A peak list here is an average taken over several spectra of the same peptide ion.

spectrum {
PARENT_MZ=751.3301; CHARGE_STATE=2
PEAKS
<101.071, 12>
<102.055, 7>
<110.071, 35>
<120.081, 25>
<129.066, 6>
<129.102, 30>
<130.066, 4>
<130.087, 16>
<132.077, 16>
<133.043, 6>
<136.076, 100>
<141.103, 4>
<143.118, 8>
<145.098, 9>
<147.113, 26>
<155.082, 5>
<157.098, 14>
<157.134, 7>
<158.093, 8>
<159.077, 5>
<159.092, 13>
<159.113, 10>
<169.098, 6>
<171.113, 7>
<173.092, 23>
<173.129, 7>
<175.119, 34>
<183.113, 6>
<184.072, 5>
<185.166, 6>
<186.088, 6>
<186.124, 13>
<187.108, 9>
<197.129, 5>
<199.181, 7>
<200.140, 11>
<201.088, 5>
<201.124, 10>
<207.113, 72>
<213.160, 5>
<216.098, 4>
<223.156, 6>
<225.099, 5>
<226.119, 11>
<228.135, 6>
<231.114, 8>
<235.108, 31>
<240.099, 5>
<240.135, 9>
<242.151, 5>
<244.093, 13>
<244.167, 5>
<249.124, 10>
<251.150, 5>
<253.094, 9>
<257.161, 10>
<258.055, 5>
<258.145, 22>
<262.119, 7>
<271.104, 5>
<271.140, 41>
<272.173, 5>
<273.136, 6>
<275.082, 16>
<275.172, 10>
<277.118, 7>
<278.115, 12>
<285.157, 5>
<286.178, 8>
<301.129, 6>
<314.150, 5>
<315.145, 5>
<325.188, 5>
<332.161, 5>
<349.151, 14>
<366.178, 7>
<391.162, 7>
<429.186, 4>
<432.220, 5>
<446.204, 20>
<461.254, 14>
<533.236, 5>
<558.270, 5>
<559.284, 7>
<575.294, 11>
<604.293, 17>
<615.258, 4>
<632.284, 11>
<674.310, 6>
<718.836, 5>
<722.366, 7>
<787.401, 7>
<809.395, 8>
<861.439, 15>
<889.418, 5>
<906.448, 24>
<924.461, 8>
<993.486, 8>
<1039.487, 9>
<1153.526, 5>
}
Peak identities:
101.071: imm(Q)
120.081: imm(F)
129.102: y1-H2O
130.087: y1-NH3
133.043: imm(C(cam))
136.076: imm(Y)
147.113: y1
159.092: imm(W)
207.113: a2
235.108: b2
257.161: y2-H2O
258.145: y2-NH3
275.172: y2
314.150: int PSF-H2O
332.161: int PSF
349.151: b3
429.186: int NWQ
446.204: int PSFN
461.254: y3
558.270: y4-NH3
575.294: y4
632.284: int PSFNW
722.366: y5
809.395: y6
889.418: y7-NH3
906.448: y7
993.486: y8
Best hit: AYNC[+57.0215]SPSFNWQK [very strong]
Modifications: carbamidomethylation on C4
Matched intensity: 44%
Source protein: Isocitrate lyase (aceA, P0A9G6)
Position in protein: 315-326
Taxon: Escherichia coli
Order not fixed by the main ion series: A1-Y2

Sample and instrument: The biological source of the sample is Escherichia coli. Precursors were fragmented using HCD.